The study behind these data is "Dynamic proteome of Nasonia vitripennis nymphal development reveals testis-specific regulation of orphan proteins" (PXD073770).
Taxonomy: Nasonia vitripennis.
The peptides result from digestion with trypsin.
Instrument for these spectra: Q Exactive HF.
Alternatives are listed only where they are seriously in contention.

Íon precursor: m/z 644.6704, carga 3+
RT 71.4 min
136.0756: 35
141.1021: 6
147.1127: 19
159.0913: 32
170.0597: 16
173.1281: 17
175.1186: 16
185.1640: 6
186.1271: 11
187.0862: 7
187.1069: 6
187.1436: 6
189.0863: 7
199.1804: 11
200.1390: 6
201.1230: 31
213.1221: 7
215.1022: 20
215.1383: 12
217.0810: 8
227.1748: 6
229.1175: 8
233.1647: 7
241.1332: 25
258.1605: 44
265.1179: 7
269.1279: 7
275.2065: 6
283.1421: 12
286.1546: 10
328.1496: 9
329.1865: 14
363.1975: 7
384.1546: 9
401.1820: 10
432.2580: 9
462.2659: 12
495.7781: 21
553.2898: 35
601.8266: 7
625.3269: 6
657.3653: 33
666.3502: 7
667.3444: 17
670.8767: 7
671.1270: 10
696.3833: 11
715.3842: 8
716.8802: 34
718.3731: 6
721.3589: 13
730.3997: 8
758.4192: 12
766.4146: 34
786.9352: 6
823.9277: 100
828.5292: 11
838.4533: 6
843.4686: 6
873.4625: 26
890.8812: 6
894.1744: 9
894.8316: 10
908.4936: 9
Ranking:
1) WVDVVIDDRLPTYQGR (prob. 0.99)
PTMs: none | Precursor mass error: -0.4 ppm | Intensity explained: 53% | Cleavages seen: 9 of 15 | From protein: Calpain-A (100119123, A0A7M7J1S0) | Protein positions: 201-216 | Species: Nasonia vitripennis | Observed mass: 1930.989 Da
Annotated peaks:
136.0756: 35 <Y immonium>
141.1021: 6 <unknown>
147.1127: 19 <unknown>
159.0913: 32 <W immonium>
170.0597: 16 <unknown>
173.1281: 17 <unknown>
175.1186: 16 <y1>
185.1640: 6 <unknown>
186.1271: 11 <unknown>
187.0862: 7 <unknown>
187.1069: 6 <internal VD-CO>
187.1436: 6 <unknown>
189.0863: 7 <unknown>
199.1804: 11 <unknown>
200.1390: 6 <unknown>
201.1230: 31 <internal ID-CO>
213.1221: 7 <unknown>
215.1022: 20 <internal VD>
215.1383: 12 <unknown>
217.0810: 8 <unknown>
227.1748: 6 <unknown>
229.1175: 8 <internal ID>
233.1647: 7 <unknown>
241.1332: 25 <unknown>
258.1605: 44 <a2>
265.1179: 7 <internal TY>
269.1279: 7 <unknown>
275.2065: 6 <unknown>
283.1421: 12 <unknown>
286.1546: 10 <b2>
328.1496: 9 <unknown>
329.1865: 14 <unknown>
363.1975: 7 <unknown>
384.1546: 9 <unknown>
401.1820: 10 <b3>
432.2580: 9 <unknown>
462.2659: 12 <unknown>
495.7781: 21 <y8 2+>
553.2898: 35 <y9 2+>
601.8266: 7 <unknown>
625.3269: 6 <unknown>
657.3653: 33 <unknown>
666.3502: 7 <unknown>
667.3444: 17 <y11 2+>
670.8767: 7 <unknown>
671.1270: 10 <unknown>
696.3833: 11 <unknown>
715.3842: 8 <unknown>
716.8802: 34 <y12 2+>
718.3731: 6 <unknown>
721.3589: 13 <y6>
730.3997: 8 <unknown>
758.4192: 12 <unknown>
766.4146: 34 <y13 2+>
786.9352: 6 <unknown>
823.9277: 100 <y14 2+>
828.5292: 11 <unknown>
838.4533: 6 <unknown>
843.4686: 6 <unknown>
873.4625: 26 <y15 2+>
890.8812: 6 <unknown>
894.1744: 9 <unknown>
894.8316: 10 <unknown>
908.4936: 9 <unknown>